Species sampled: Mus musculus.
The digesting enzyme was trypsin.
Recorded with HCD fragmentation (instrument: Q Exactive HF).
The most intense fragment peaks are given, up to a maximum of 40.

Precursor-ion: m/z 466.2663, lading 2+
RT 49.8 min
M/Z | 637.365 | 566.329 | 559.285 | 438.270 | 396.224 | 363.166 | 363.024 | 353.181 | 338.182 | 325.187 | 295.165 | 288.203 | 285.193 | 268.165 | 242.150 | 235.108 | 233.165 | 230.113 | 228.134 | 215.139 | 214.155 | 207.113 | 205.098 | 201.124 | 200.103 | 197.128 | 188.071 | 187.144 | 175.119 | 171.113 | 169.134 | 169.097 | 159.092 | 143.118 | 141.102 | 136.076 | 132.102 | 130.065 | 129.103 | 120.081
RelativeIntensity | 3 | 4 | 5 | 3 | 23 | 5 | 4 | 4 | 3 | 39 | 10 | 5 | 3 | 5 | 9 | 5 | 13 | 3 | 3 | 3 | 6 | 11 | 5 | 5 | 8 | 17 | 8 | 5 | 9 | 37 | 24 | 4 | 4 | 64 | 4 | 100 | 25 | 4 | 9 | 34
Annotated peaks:
y1 +L: 132.102
y2 +Y: 295.165
b2 +GL: 171.113
b3 +A: 242.150
b5 +PV: 438.270
b6 +Q: 566.329
b7 +A: 637.365
a2: 143.118
a3: 214.155
internal-AP-28: 141.102
internal-AP: 169.097
internal-PV-28: 169.134
internal-PV: 197.128
internal-QA: 200.103
internal-AY-28: 207.113
internal-VQ: 228.134
internal-AY: 235.108
internal-APV: 268.165
internal-PVQ: 325.187
internal-QAY: 363.166
internal-APVQ: 396.224
internal-PVQAY: 559.285
Imm-Y: 136.076
Best match: GLAPVQAYL (prob. 0.99)
Modified residues: none
Formula: C44H70N10O12
Monoisotopic mass: 930.5175 Da
Mass error: +0.6 ppm
Intensity explained: 77%
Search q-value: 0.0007
Observed mass: 930.518 Da
Order not fixed by the main ion series: G1-L2, P4-V5